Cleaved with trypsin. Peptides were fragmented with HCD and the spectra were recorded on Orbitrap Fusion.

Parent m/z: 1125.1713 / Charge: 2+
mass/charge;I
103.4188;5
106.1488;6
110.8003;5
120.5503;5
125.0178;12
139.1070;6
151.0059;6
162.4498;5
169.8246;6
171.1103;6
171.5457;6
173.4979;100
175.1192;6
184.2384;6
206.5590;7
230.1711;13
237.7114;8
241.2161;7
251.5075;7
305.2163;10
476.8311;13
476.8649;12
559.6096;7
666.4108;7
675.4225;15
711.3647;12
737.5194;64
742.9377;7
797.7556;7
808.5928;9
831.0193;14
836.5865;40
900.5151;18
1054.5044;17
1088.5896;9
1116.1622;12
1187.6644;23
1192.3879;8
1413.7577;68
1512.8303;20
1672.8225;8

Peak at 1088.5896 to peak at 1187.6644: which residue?
Subtraction gives 99.0748, which matches the residue mass of valine (V) (99.0684).

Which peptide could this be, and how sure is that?
1. [TMTpro]-K[TMTpro]VPQ[Deamidated]VSTPTLVEVSR (98%)

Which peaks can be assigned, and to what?
- 175.12: y1
- 900.52: y8
- 1088.59: y10
- 1187.66: y11
- 1413.76: y13
- 1512.83: y14
- 737.52: b1
- 836.59: b2
- 675.42: b7 2+
- 831.02: b10 2+
- 666.41: b7-H2O 2+
- 808.59: a2
- 1116.16: precursor-H2O 2+
- 305.22: whole tag

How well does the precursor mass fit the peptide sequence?
m/z calculated: 1125.1717. Resulting error: -0.3 ppm.

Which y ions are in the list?
y1, y8, y10, y11, y13 and y14.